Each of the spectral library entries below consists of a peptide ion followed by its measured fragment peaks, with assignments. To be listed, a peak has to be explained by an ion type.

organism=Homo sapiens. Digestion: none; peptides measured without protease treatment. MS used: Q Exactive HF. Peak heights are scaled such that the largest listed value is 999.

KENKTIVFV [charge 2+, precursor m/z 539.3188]
<pre>
[102.055:17] = immonium E
[118.087:30] = y1
[120.081:194] = immonium F
[240.135:38] = b2-H2O
[247.145:76] = y2-H2O
[258.145:23] = b2
[265.155:465] = y2
[357.712:16] = b6++
[364.225:26] = y3
[372.189:15] = b3
[398.240:21] = b7-H2O++
[398.732:17] = b7-NH3++
[500.285:61] = b4
[601.334:39] = b5
[686.422:87] = a6
[696.406:34] = b6-H2O
[714.417:168] = b6
[785.492:343] = a7
[795.476:49] = b7-H2O
[796.461:69] = b7-NH3
[813.486:787] = b7
[820.497:68] = y7
[932.558:574] = a8
[949.540:96] = y8
[960.554:345] = b8
[1077.633:999] = parent
</pre>
Probability correct: 0.99

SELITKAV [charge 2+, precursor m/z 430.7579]
<pre>
[102.055:24] = immonium E
[118.087:60] = y1
[189.088:904] = a2
[189.124:54] = y2
[197.129:25] = int. IT-H2O
[199.072:19] = b2-H2O
[199.181:157] = int. LI-CO
[200.140:28] = int. KA
[201.124:14] = y4-NH3++
[212.140:52] = int. TK-H2O
[215.140:55] = int. IT
[217.083:999] = b2
[225.124:11] = int. EL-H2O
[227.176:87] = int. LI
[230.151:570] = int. TK
[243.135:15] = int. EL
[283.178:33] = int. TKA-H2O
[299.209:13] = y3-H2O
[301.188:90] = int. TKA
[302.172:11] = a3
[310.214:14] = int. LIT-H2O
[312.157:26] = b3-H2O
[317.220:291] = y3
[325.225:17] = int. ITK-H2O
[328.224:68] = int. LIT
[330.167:248] = b3
[343.235:81] = int. ITK
[400.257:29] = y4-H2O
[414.273:186] = int. ITKA
[415.257:14] = a4
[418.268:677] = y4
[443.252:29] = b4
[456.320:85] = int. LITK
[513.341:40] = y5-H2O
[531.352:543] = y5
[544.300:20] = b5
[626.426:74] = y6-H2O
[644.437:736] = y6
[725.422:25] = b7-H2O
[743.433:67] = b7
[755.469:45] = y7-H2O
[773.480:21] = y7
</pre>
Probability correct: 0.99

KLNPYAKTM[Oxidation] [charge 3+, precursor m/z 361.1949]
<pre>
[136.076:999] = immonium Y
[166.054:81] = y1
[200.140:163] = int. AK
[203.103:41] = y2-CH4SO
[212.104:30] = int. NP
[224.176:56] = b2-H2O
[242.187:41] = b2
[249.091:77] = y2-H2O
[267.102:425] = y2
[283.177:30] = int. AKT-H2O
[301.188:64] = int. AKT
[331.198:24] = y3-CH4SO
[338.219:101] = b3-H2O
[339.203:208] = b3-NH3
[356.230:381] = b3
[363.204:20] = int. YAK
[363.679:33] = y6++
[395.196:221] = y3
[402.236:89] = y4-CH4SO
[425.288:39] = a4
[435.272:60] = b4-H2O
[436.257:93] = b4-NH3
[448.224:76] = y4-H2O
[453.283:209] = b4
[464.251:30] = int. YAKT
[466.234:637] = y4
[565.300:26] = y5-CH4SO
[629.298:115] = y5
</pre>
Probability correct: 0.99